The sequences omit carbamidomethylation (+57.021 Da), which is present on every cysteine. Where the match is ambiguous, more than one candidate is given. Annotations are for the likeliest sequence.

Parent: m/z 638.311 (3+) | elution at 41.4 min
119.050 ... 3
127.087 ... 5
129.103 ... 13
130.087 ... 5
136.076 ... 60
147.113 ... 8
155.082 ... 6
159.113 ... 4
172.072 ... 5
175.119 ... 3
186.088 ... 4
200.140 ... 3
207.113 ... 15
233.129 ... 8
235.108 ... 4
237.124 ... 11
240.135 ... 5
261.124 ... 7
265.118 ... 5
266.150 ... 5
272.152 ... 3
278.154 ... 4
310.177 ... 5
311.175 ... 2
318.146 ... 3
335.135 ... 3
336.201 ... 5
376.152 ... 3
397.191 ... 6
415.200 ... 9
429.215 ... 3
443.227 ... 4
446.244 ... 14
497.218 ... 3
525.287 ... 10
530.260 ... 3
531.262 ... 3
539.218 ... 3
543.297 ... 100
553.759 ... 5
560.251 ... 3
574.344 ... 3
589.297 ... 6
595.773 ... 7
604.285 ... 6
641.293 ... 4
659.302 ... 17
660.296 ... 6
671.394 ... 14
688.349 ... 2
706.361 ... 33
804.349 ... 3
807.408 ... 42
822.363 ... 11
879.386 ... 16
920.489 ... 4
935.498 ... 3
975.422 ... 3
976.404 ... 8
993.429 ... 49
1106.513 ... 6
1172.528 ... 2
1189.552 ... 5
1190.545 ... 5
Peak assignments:
y5	543.297
Imm-Y	136.076
b9	993.429
y7	807.408
y6	706.361
b6	659.302
b8	879.386
y4	446.244
y1-H2O	129.103
b7	822.363
int TY-CO	237.124
b9-NH3	976.404
y1	147.113
b11-NH3++	595.773
y2-NH3	261.124
int PPAM	397.191
b10	1106.513
b11++	604.285
int PPA	266.150
int GN	172.072
b10++	553.759
int TY	265.118
b11-NH3	1190.545
y1-NH3	130.087
b11-H2O	1189.552
int GQ	186.088
b4	443.227
y8	920.489
b6-H2O	641.293
y2	278.154
b7-H2O	804.349
y5++	272.152
b9++	497.218
b9-H2O	975.422
int YGN	335.135
b5	530.260
y4-NH3	429.215
ID: KGQESEYGNITYPPAMK
Estimated confidence: 99%
Also possible: none
Modifications: none
Bond coverage: 12 of 16

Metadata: Sample: Homo sapiens. The method of fragmentation was HCD.